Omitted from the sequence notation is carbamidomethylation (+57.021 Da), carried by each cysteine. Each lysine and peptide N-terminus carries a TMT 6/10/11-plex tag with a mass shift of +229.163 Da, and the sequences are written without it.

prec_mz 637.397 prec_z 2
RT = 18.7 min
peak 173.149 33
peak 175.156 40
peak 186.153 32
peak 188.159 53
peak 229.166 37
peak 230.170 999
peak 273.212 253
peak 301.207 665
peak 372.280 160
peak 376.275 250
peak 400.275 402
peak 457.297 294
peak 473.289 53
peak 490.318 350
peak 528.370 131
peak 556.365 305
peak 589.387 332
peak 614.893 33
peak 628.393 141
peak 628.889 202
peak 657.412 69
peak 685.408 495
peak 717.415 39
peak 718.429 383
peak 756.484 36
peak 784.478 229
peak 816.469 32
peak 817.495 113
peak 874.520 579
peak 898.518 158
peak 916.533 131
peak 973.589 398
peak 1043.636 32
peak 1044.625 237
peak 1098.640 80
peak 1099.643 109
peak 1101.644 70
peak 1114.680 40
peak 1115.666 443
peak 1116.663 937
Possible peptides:
- AVGVEVNK (confident)
Formula: C51[13C]8H102N12[15N]2O16; Matched intensity: 75%; Backbone bonds with an ion: 7 of 7; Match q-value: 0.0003; Order taken from the database: none
Peak identities: 230.170 (whole tag), 273.212 (a1), 301.207 (b1), 372.280 (a2), 376.275 (y1), 400.275 (b2), 457.297 (b3), 473.289 (y2-NH3), 490.318 (y2), 528.370 (a4), 556.365 (b4), 589.387 (y3), 628.393 (precursor-H2O^2), 628.889 (precursor-NH3^2), 657.412 (a5), 685.408 (b5), 718.429 (y4), 756.484 (a6), 784.478 (b6), 817.495 (y5), 874.520 (y6), 898.518 (b7), 973.589 (y7)

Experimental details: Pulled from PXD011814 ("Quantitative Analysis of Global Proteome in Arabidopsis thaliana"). The sample was taken from Arabidopsis thaliana. Sample details: material: seedling. The proteins had been digested by trypsin. Spectra were acquired by HCD fragmentation; the instrument was Q Exactive.